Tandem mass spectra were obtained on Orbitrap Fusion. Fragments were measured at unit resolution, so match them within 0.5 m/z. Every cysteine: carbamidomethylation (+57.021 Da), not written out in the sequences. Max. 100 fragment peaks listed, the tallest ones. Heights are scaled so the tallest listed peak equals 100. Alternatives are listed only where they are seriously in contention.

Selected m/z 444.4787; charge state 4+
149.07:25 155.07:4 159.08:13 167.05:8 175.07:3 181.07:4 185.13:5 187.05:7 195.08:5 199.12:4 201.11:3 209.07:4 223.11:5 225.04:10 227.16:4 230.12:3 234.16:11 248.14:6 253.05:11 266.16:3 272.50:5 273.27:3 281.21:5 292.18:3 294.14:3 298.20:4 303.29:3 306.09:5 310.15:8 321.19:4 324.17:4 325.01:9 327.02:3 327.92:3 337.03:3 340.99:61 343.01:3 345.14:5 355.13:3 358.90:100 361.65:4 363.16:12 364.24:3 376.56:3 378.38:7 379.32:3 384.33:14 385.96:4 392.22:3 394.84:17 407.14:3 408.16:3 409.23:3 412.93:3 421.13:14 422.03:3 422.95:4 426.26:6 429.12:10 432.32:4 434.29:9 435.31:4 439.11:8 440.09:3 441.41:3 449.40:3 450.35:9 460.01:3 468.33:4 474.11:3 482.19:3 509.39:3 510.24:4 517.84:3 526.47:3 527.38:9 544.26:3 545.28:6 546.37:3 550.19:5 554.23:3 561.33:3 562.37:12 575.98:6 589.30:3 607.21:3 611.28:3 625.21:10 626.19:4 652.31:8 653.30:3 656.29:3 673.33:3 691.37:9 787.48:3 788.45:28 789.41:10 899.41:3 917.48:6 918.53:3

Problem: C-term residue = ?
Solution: K, lysine.

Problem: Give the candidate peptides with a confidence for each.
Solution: GEEGHDPK(+8)EPEQLR(+10)K(+8) - 99%

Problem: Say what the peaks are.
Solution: 788.45 (y6+), 394.84 (y6++), 384.33 (y9+++), 421.13 (b8-NH3++ or b8-H2O++), 159.08 (a2+), 562.37 (y4+), 789.41 (y6+ isotope), 625.21 (b6+), 527.38 (y8++), 691.37 (y5+), 450.35 (y7-H2O++), 434.29 (y3+), 187.05 (b2+), 917.48 (y7+), 510.24 (b5+), 626.19 (b6+ isotope), 155.07 (y1+), 321.19 (y2+), 918.53 (y7+ isotope), 355.13 (b4-H2O+)

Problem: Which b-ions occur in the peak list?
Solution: b2, b5 and b6.